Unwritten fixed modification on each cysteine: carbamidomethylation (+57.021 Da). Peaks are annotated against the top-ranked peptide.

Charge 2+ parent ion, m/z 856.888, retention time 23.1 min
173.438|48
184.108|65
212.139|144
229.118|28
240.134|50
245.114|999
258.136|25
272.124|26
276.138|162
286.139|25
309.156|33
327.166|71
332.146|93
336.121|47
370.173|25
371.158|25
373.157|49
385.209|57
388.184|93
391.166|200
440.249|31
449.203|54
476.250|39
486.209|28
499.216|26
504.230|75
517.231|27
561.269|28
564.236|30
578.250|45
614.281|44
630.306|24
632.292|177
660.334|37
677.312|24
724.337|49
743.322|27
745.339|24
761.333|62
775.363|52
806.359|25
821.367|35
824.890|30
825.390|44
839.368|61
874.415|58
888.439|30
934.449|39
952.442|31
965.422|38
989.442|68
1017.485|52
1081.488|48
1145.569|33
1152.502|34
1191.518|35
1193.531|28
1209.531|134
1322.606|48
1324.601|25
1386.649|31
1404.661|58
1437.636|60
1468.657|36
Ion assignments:
mz,ion
245.11,y(2) +PE
332.15,y(3) +S
632.29,y(6) +KN[+0.9840]G
761.33,y(7) +E
874.42,y(8) +L
989.44,y(9) +D
1152.50,y(10) +Y
1209.53,y(11) +G
1322.61,y(12) +L
1437.64,y(13) +D
276.14,b(2) +M[+15.9949]K
391.17,b(3) +D
561.27,b(5) +LG
724.34,b(6) +Y
839.37,b(7) +D
952.44,b(8) +L
1081.49,b(9) +E
1324.60,b(11) +KN[+0.9840]
1468.66,b(13) +GS
371.16,y(4)-18
614.28,y(6)-18
743.32,y(7)-18
1191.52,y(11)-18
212.14,b(2)-64
327.17,b(3)-64
373.16,b(3)-18
440.25,b(4)-64
660.33,b(6)-64
775.36,b(7)-64
934.45,b(8)-18
1017.49,b(9)-64
1404.66,b(13)-64
824.89,precursor-64^2
229.12,internal-DL
286.14,internal-DLG
336.12,internal-GYD
388.18,internal-KN[+0.9840]GS
449.20,internal-DLGY
825.39,precursor-64^2 13C
Plausible peptides:
1. M[+15.9949]KDLGYDLEKN[+0.9840]GSPE | 99%
Formula: C72H113N17O29S; Calculated mass: 1711.7611 Da; Matched intensity: 79%; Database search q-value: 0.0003; Source protein: DNA-directed RNA polymerase subunit alpha (rpoA, Q8RE44); Taxon: Fusobacterium nucleatum

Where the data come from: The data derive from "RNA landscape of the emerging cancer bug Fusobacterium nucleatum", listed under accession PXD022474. The biological material was derived from Fusobacterium nucleatum subsp. nucleatum ATCC 23726. Peptides were produced with trypsin as the protease. The spectra come from Orbitrap Fusion, and fragmentation was by HCD.